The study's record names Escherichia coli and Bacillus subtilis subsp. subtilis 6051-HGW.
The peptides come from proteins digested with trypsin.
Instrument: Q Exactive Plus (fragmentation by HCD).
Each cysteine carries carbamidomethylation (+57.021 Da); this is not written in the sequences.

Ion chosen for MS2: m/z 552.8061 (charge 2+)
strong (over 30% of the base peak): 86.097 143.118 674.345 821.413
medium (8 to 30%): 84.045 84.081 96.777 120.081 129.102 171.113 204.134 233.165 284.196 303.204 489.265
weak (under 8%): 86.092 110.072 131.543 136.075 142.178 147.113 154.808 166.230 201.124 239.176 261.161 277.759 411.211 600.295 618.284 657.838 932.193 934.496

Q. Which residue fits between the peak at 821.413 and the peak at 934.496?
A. For a gap of 113.083, the match is leucine or isoleucine (L/I), with residue mass 113.084.

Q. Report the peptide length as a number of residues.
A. 11 residues long.

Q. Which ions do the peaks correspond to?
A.
ion	m/z
y1 +K	147.113
y2 +G	204.134
y3 +V	303.204
y5 +GE	489.265
y7 +GQ	674.345
y8 +F	821.413
y8²⁺	411.211
y9 +L	934.496
b2 +GL	171.113
b3 +L	284.196
y1-H2O	129.102
y6-NH3	600.295
a2	143.118
int(LF-CO)	233.165
int(LF)	261.161
immonium E-H2O	84.045
immonium K-NH3	84.081
immonium L/I	86.097
immonium F	120.081

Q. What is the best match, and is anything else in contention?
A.
#1 GLLFGQGEVGK | almost certain

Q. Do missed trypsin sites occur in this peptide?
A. No.

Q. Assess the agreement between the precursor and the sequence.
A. Computed m/z 552.8060, giving +0.1 ppm error.